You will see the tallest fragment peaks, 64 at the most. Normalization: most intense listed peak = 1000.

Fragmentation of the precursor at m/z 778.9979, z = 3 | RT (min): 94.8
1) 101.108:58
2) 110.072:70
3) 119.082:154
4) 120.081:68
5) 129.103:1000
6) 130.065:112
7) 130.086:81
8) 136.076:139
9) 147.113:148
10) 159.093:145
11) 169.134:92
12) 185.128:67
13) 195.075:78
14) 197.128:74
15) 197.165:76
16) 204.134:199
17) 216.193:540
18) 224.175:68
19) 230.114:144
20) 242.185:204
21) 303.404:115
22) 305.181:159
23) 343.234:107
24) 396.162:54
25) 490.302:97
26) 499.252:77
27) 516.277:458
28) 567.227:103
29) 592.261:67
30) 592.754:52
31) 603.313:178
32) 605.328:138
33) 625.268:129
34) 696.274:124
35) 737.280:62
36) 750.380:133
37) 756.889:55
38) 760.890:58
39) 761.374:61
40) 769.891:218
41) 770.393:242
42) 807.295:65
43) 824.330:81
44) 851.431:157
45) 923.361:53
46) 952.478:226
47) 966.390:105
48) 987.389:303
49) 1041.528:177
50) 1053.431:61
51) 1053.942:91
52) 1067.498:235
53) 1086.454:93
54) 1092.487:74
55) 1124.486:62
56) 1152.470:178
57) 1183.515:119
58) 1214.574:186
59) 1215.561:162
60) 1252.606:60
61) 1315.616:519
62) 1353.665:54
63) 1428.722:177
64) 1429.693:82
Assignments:
129.103,y1-18
987.389,y8
1152.470,b10
147.113,y1
159.093,W immonium
230.114,b2
136.076,Y immonium
625.268,b6
696.274,y6
1183.515,y10
966.390,b9
567.227,y5
1086.454,y9
130.086,y1-17
824.330,y7
110.072,H immonium
592.261,y10^2
807.295,y7-17
1053.431,y18^2
101.108,K immonium
396.162,internal-SGNH
Sequences that fit:
* TQSGNHPEDWPVYQEGCMEK	very strong
Modified residues: none; Molecular formula: C99H143N27O35S2; Monoisotopic mass: 2333.9681 Da; Error: +1.6 ppm; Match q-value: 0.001; Protein: CD82 antigen (CD82, P27701); Position in protein: 200-219; Stretches of unproven order: T1-Q2, S3-H6, P7-D9, G16-E19

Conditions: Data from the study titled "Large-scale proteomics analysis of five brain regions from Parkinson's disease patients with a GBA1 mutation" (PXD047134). Biological source: Homo sapiens. Sample conditions: material: brain tissue; clinical group: idiopathic Parkinson's disease. The digesting enzyme was trypsin. Fragment spectra were generated by HCD and measured on Q Exactive HF.